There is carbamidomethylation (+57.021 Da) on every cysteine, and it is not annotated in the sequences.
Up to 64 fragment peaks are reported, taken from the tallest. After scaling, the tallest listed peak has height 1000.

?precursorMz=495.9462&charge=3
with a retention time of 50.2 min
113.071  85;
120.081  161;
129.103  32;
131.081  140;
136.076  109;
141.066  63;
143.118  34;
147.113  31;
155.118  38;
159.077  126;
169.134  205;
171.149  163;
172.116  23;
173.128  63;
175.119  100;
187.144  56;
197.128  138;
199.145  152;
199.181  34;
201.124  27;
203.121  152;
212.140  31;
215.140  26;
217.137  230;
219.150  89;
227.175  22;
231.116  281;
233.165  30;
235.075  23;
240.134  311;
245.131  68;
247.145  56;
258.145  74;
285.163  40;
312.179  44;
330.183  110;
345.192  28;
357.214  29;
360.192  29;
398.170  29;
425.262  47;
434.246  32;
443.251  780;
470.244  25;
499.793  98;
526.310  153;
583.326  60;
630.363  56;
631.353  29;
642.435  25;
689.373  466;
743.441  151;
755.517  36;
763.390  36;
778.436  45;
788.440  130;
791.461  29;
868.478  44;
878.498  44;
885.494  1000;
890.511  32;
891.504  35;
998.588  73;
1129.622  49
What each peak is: y7 885.494 | y7^2 443.251 | y5 689.373 | b3-H2O 240.134 | int. VM 231.116 | int. MI-CO 217.137 | int. PV-CO 169.134 | int. VV-CO 171.149 | y4 526.310 | int. VM-CO 203.121 | int. VV 199.145 | a2 131.081 | int. PV 197.128 | y6 788.440 | b2 159.077 | int. VVM 330.183 | immonium Y 136.076 | y1 175.119 | y8^2 499.793 | b3 258.145 | y8 998.588 | int. MI 245.131 | int. TV-CO 173.128 | b2-H2O 141.066 | b6-H2O 583.326 | int. TL-CO 187.144 | y9 1129.622 | y3 425.262 | y2 312.179 | y7-H2O^2 434.246 | b4 357.214 | int. PVY 360.192 | y5^2 345.192 | int. TV 201.124 | int. TL 215.140 | b5-H2O 470.244
Candidates, best first:
1) GTVVMIPVYTLHR (confidence 0.99)
Mods: none; Molecular formula: C68H112N18O17S; Precursor error: -0.4 ppm; Share of listed intensity explained: 81%; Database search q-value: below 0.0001; Measured neutral mass: 1484.817 Da; Order not fixed by the main ion series: G1-T2

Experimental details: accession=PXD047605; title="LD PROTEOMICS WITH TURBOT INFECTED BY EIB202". Sampled organism(s): Scophthalmus maximus. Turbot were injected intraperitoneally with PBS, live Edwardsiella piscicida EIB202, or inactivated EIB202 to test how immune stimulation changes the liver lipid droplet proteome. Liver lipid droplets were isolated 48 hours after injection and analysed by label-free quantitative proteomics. Conditions of this sample: material: liver lipid droplets; time: 48 hours post-injection; treatment: PBS injection (control). The protease used was trypsin. Fragmentation was carried out by HCD, with Q Exactive HF as the instrument.